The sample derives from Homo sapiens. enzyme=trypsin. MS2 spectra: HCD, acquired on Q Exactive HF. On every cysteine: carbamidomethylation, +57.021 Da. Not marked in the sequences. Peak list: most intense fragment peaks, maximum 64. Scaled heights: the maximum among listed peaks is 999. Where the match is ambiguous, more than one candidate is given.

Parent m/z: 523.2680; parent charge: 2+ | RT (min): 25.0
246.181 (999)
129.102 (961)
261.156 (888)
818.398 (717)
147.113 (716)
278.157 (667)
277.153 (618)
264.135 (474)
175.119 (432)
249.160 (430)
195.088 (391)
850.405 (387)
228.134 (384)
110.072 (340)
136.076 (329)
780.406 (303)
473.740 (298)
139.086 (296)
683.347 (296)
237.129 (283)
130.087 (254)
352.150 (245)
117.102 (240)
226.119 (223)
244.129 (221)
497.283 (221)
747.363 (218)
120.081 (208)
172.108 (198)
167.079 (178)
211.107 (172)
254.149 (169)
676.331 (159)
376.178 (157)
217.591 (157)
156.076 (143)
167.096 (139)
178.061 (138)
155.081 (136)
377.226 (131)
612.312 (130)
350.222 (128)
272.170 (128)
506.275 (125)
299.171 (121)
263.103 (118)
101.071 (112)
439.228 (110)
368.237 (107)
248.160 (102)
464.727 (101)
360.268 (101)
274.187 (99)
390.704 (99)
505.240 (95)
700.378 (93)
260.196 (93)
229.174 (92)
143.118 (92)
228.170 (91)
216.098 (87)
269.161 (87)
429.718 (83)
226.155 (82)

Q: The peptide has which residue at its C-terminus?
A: Residue: arginine (R).

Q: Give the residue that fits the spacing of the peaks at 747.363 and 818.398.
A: Peak-to-peak difference 71.035; matches alanine (A), residue mass 71.037.

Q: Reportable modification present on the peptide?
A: No, none to report.

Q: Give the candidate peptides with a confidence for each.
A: VQAAGTDEVR
Match confidence: 99%

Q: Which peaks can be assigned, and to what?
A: imm. Q = 101.071; y1 = 175.119; b2-NH3 = 211.107; b2 = 228.134; y2 = 274.187; b3 = 299.171; y9-H2O++ = 464.727; y6 = 676.331; y7 = 747.363; y8 = 818.398